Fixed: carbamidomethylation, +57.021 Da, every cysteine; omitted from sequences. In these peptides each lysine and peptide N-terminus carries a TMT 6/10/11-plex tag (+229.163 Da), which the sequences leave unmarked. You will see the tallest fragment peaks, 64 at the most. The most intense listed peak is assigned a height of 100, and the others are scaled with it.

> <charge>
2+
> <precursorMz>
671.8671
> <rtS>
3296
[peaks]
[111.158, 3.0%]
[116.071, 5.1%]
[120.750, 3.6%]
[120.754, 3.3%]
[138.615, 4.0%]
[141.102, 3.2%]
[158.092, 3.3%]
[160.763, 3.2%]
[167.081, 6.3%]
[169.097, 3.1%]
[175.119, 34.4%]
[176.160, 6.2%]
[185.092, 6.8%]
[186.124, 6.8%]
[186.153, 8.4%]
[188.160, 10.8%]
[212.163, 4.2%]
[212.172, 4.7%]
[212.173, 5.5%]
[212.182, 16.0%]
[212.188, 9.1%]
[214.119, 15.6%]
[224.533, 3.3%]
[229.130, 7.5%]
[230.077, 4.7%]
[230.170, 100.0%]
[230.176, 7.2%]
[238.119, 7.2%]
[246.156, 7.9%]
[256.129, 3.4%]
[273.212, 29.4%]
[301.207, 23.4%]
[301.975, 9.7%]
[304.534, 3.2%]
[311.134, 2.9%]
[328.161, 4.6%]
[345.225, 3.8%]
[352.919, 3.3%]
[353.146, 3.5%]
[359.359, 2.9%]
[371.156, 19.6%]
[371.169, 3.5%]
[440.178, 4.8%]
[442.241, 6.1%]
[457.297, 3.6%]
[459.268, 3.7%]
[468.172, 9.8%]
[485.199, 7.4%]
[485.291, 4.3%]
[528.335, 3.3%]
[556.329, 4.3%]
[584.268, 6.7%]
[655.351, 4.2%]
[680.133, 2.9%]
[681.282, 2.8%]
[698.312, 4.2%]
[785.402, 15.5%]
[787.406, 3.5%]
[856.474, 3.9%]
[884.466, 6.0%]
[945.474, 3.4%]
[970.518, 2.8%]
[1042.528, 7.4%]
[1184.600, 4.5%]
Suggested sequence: APSADNVNVAR [firm, 99%]
Modifications: only the fixed ones
Molecular formula: C53[13C]4H96N17[15N]O19
Monoisotopic mass: 1341.7204 Da
Mass error: -0.5 ppm
Bond coverage: 9 of 10
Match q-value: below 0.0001
Source protein: Probable elongation factor 1-beta (eEF1beta, O96827)
Organism: Drosophila melanogaster
Precursor neutral mass: 1341.720 Da
Labelled peaks: 230.170 intact tag, 175.119 y(1), 273.212 a(1), 301.207 b(1), 371.156 int. PSAD, 785.402 b(6), 246.156 y(2), 229.130 y(2)-NH3, 485.199 int. PSADN, 1042.528 y(10), 238.119 int. PSA-H2O, 584.268 int. PSADNV, 442.241 y(4)-NH3, 884.466 b(7), 328.161 int. NVN, 485.291 b(3), 556.329 b(4), 655.351 y(6)-NH3, 856.474 a(7), 345.225 y(3), 459.268 y(4), 457.297 a(3), 787.406 y(7), 256.129 int. PSA, 945.474 y(9), 528.335 a(4), 158.092 y(1)-NH3

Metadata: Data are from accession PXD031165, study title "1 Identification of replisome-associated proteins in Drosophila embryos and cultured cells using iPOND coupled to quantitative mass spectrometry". This one is from Drosophila melanogaster. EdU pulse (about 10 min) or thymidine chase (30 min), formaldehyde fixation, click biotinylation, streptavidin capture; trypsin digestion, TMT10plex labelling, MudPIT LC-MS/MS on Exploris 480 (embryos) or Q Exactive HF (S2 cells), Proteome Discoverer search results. The proteins underwent trypsin digestion. The fragments were produced by HCD.